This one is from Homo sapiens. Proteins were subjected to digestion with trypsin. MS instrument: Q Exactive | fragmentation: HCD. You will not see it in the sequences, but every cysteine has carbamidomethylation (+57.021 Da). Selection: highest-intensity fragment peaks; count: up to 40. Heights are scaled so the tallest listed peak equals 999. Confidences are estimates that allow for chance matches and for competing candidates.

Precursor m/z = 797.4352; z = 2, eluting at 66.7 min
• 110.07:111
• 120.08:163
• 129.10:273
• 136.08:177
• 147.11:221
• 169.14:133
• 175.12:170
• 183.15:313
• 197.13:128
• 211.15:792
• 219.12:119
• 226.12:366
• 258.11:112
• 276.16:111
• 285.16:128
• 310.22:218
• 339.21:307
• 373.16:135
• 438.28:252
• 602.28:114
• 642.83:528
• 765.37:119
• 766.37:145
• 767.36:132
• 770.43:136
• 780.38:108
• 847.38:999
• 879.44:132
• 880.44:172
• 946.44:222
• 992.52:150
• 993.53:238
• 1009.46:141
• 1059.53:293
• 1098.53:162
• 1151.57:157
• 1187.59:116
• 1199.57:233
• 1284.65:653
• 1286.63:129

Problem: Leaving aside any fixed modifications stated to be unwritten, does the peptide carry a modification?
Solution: Negative.

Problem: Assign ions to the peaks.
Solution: {"147.11": "y1+", "276.16": "y2+", "847.38": "y7+", "946.44": "y8+", "1059.53": "y9+", "1187.59": "y10+", "1284.65": "y11+", "642.83": "y11++", "211.15": "b2+", "310.22": "b3+", "129.10": "y1-H2O+", "183.15": "a2+", "169.14": "int(PV-CO)", "197.13": "int(PV)", "226.12": "int(PQ)", "339.21": "int(PQL)", "438.28": "int(VPQL)"}

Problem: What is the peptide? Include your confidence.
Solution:
1. LPVPQLVPETEDEK | confident

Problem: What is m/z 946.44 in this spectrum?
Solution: m/z: 946.44 | Ion: y8+ | Description: the last 8 residues (VPETEDEK), charge 1+

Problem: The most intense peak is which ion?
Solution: At m/z 847.38 the ion is y7+, which denotes the last 7 residues (PETEDEK), charge 1+.